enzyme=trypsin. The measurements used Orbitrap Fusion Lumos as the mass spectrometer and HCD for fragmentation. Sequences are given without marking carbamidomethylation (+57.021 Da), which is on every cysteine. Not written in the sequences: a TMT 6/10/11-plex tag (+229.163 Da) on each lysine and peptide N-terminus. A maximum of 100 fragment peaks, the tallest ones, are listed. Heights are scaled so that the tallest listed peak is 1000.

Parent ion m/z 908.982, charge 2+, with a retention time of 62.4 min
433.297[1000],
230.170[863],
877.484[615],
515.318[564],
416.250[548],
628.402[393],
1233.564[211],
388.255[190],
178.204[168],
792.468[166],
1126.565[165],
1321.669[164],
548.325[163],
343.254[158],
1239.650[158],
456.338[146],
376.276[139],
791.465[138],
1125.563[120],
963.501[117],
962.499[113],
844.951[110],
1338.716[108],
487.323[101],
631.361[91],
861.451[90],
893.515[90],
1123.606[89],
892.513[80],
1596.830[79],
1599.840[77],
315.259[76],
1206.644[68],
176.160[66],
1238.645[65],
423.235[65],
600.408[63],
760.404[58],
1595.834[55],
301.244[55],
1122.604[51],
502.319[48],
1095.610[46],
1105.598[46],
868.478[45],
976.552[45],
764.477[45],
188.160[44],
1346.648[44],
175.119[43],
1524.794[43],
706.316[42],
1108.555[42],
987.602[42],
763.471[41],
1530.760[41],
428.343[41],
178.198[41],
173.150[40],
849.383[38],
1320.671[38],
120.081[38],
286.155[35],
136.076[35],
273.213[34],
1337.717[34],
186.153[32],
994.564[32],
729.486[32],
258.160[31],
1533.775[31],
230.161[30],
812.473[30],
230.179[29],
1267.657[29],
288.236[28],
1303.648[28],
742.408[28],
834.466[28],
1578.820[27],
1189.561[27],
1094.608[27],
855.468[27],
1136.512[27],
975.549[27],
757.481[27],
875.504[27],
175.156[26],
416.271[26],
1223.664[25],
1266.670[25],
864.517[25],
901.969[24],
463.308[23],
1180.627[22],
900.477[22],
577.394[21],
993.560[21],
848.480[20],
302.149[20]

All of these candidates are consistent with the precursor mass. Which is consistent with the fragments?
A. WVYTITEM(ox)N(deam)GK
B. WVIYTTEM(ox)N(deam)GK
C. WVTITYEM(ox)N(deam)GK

Which one? B, WVIYTTEM(ox)N(deam)GK.

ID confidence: almost certain
Peak labels:
ion	m/z
Y immonium	136.08
intact tag	230.17
y1	376.28
a1	388.26
b1	416.25
y2-NH3	416.27
y2	433.30
a2	487.32
b2	515.32
y3	548.33
a3	600.41
b3	628.40
y4-CH4SO	631.36
y5-CH4SO	760.40
a4	763.47
b4	791.47
y6-CH4SO	861.45
a5	864.52
b5	892.51
b5+i	893.52
p-NH3^2	900.48
y7-CH4SO	962.50
y7-CH4SO+i	963.50
b6-H2O	975.55
b6	993.56
a7	1094.61
b7	1122.60
y8-CH4SO	1125.56
y8-CH4SO+i	1126.57
y8	1189.56
y9-CH4SO	1238.65
b9-CH4SO	1320.67
y10-CH4SO	1337.72